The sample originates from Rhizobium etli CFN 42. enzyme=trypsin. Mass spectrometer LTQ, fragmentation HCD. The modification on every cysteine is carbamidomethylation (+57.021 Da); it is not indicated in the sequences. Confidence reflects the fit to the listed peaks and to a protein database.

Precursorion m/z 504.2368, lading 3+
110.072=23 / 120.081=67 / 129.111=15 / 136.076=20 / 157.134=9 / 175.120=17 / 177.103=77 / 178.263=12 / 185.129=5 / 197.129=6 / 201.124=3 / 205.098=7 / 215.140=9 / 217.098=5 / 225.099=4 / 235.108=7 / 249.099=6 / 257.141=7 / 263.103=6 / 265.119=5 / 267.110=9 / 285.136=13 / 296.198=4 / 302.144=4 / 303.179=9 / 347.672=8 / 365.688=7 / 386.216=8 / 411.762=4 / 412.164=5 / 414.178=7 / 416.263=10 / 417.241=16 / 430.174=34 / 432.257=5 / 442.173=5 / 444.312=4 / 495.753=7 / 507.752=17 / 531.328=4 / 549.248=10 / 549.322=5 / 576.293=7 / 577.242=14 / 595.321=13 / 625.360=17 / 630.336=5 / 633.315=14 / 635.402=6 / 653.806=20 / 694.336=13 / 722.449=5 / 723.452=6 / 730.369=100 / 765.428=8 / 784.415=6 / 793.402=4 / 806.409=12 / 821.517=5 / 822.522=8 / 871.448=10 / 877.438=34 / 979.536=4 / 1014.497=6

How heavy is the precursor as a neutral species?
Take the m/z, subtract 1.00728, multiply what remains by 3, and you get 1509.689 Da.

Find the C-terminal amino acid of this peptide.
Arginine [R].

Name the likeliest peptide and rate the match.
GFYEHFPGCLQR (almost certain)

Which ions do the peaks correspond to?
175.12 [y1]; 303.18 [y2]; 416.26 [y3]; 576.29 [y4]; 633.32 [y5]; 730.37 [y6]; 365.69 [y6++]; 877.44 [y7]; 1014.50 [y8]; 507.75 [y8++]; 653.81 [y10++]; 205.10 [b2]; 177.10 [a2]; 249.10 [internal EH-H2O]; 257.14 [internal HF-CO]; 267.11 [internal EH]; 285.14 [internal HF]; 412.16 [internal YEH-H2O]; 414.18 [internal EHF]; 430.17 [internal YEH]; 577.24 [internal FYEH]; 110.07 [Imm-H]; 120.08 [Imm-F]; 136.08 [Imm-Y]

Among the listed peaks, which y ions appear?
y1, y2, y3, y4, y5, y6, y7, y8 and y10.

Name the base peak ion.
m/z 730.369: y6, the last 6 residues (PGCLQR), charge 1+.

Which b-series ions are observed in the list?
b2.